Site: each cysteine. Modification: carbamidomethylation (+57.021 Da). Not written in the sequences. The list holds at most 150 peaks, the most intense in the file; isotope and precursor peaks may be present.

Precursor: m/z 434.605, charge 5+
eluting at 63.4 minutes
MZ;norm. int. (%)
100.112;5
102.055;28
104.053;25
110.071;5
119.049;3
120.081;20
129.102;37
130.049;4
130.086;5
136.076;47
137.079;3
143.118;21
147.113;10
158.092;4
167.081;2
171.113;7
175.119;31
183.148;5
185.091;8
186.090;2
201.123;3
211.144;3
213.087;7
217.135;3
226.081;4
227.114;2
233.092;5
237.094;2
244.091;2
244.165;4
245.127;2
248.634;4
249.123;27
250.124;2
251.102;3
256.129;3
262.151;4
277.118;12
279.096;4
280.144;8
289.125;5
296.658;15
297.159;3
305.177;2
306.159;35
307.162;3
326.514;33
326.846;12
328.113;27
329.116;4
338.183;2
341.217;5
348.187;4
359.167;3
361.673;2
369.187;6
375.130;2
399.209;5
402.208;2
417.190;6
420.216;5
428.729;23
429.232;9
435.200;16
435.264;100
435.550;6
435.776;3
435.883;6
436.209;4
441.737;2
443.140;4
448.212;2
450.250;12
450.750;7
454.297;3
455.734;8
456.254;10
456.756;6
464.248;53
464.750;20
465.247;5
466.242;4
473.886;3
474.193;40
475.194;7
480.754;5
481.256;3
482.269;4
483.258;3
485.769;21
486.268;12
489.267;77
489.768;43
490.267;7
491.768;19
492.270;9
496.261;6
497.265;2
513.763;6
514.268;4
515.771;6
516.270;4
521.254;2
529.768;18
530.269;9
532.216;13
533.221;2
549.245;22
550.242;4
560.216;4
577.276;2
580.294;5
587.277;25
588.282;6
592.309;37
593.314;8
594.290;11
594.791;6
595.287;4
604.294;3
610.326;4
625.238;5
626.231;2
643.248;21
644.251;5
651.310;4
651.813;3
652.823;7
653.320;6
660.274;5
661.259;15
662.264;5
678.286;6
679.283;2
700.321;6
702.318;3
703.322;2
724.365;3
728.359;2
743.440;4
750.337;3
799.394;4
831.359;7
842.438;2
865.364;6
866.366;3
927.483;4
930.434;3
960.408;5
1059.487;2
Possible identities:
1) SRDDLYDPDDPRDLPHSR (99%)
Modified residues: none; Chemical formula: C90H137N29O34; Calculated monoisotopic mass: 2167.9883 Da; Share of listed intensity explained: 31%; Bonds covered: 13 of 17; Species: Mus musculus; Measured neutral mass: 2167.989 Da
Matched peaks:
y8++ 489.267
immonium Y 136.076
y8++ iso1 489.768
b4 474.193
y8+++ 326.514
y1 175.119
internal DPD 328.113
b5 587.277
y8+++ iso1 326.846
y8++ iso2 490.267
b4 iso1 475.194
y11++ 652.823
internal DPR 369.187
b7 865.364
b5 iso1 588.282
y11++ iso1 653.320
y4 496.261
y3 399.209
immonium H 110.071
y8-NH3++ 480.754
y1-NH3 158.092
internal PRDL 482.269
internal DPD iso1 329.116
y2 262.151
internal DPDD 443.140
y4++ 248.634
immonium Y iso1 137.079
b6 750.337
y8-NH3++ iso1 481.256
b7 iso1 866.366
y10++ 604.294
y6 724.365
y12+++ 473.886
b3 359.167
b2-NH3 227.114
y4 iso1 497.265
y2-NH3 245.127
y5++ 305.177
Looks chimeric with: KVEEVRDAMENEMR (4+), giving y2 306.159, y3 435.200, y4 549.245, y5 678.286, b8 927.483

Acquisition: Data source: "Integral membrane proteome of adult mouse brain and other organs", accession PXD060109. Organism of origin: Mus musculus. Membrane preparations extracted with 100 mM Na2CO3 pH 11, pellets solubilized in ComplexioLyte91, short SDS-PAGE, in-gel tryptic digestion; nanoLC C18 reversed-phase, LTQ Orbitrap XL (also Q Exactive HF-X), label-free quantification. Sample details: genotype: wild type; material: intestine; extract: integral membrane fraction (carbonate-extracted); time: adult. Enzymatic digestion was performed using trypsin.